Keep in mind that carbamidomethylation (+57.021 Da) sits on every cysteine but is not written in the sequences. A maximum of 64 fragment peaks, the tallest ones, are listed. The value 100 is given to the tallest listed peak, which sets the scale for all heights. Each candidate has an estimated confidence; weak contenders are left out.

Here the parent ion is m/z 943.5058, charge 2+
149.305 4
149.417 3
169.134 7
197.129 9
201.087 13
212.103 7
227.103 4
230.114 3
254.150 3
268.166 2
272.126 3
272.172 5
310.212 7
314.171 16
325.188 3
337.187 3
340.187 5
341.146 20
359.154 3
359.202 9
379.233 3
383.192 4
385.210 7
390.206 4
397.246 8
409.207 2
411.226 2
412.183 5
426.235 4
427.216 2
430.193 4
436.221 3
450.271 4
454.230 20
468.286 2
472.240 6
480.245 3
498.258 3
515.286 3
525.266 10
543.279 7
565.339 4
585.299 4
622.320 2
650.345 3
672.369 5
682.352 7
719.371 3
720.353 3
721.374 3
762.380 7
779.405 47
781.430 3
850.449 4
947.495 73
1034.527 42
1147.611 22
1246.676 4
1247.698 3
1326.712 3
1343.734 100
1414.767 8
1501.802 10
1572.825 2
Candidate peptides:
#1 AELASAPVLSPAPPPESPR [confident]
Mods: none; Chemical formula: C84H136N22O27; Calculated mass: 1884.9945 Da; Error: +1.3 ppm; Bonds covered: 15 of 18; Neutral mass: 1884.997 Da; Residues the ladder does not order: A1-E2, P15-E16, P18-R19
Explained peaks: {"internal PV-CO": 169.134, "internal PV": 197.129, "b2+": 201.087, "internal ASA-H2O": 212.103, "internal PE": 227.103, "internal ASA": 230.114, "internal APV": 268.166, "y2+": 272.172, "internal PVL": 310.212, "b3+": 314.171, "y3+": 359.202, "b4+": 385.210, "internal PVLS": 397.246, "b5-H2O+": 454.230, "b5+": 472.240, "a6+": 515.286, "b6-H2O+": 525.266, "b6+": 543.279, "y5+": 585.299, "b7-H2O+": 622.320, "y13++": 672.369, "y6+": 682.352, "y7-NH3+": 762.380, "y7+": 779.405, "y8+": 850.449, "y9+": 947.495, "y10+": 1034.527, "y11+": 1147.611, "y12+": 1246.676, "y13-NH3+": 1326.712, "y13+": 1343.734, "y14+": 1414.767, "y15+": 1501.802, "y16+": 1572.825}

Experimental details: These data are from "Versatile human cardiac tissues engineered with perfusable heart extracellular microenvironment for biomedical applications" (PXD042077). The origin of the sample is Sus scrofa domesticus. The sample: material: decellularized heart extracellular matrix hydrogel. Digestion: trypsin. Mass spectrometer Q Exactive HF, fragmentation HCD.